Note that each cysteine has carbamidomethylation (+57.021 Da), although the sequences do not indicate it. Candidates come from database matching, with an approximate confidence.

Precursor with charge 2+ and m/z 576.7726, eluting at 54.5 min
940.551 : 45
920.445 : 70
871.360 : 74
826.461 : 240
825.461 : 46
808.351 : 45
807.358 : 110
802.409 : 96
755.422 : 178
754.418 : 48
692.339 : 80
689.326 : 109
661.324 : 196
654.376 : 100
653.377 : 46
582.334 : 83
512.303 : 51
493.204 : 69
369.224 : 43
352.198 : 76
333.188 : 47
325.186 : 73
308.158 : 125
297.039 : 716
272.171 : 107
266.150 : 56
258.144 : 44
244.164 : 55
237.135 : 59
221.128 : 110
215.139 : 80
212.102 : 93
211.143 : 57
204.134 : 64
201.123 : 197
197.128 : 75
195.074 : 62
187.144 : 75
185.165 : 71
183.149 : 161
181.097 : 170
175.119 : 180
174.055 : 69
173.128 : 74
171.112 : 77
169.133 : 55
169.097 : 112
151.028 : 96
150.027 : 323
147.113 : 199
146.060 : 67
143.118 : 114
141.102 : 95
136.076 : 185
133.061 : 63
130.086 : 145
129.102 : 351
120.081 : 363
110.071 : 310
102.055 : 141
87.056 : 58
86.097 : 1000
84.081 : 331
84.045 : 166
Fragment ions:
mz,ion
175.119,y1
333.188,y3
871.360,y7
169.097,b2
692.339,y6-CH4SO
807.358,y7-CH4SO
920.445,y8-CH4SO
141.102,a2
84.045,imm E-H2O
86.097,imm L/I
102.055,imm E
120.081,imm F
Assignment: APIDM[Oxidation]FEGTR
Reliability: 0.90
Alternative assignments: none
Chemical formula: C49H77N13O17S | Monoisotopic mass: 1151.5281 Da | Mass error: +2.2 ppm | Matched intensity: 27% | Bond coverage: 4 of 9 | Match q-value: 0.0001 | Observed mass: 1151.531 Da | Order not shown by the fragments: A1-P2, D4-E7, G8-T9
Further peaks fit a co-eluting peptide: NPLATAAAAPRP (2+), giving b2 212.102, y2 272.171, b3 325.186, y3 369.224, y6 582.334, y7 653.377, y8 754.418, y9 825.461

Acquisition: The specimen is from Schistosoma mansoni. Sample conditions: material: male head; time: adult, 45 days after mouse infection; sex: male. Enzyme used for proteolysis: trypsin.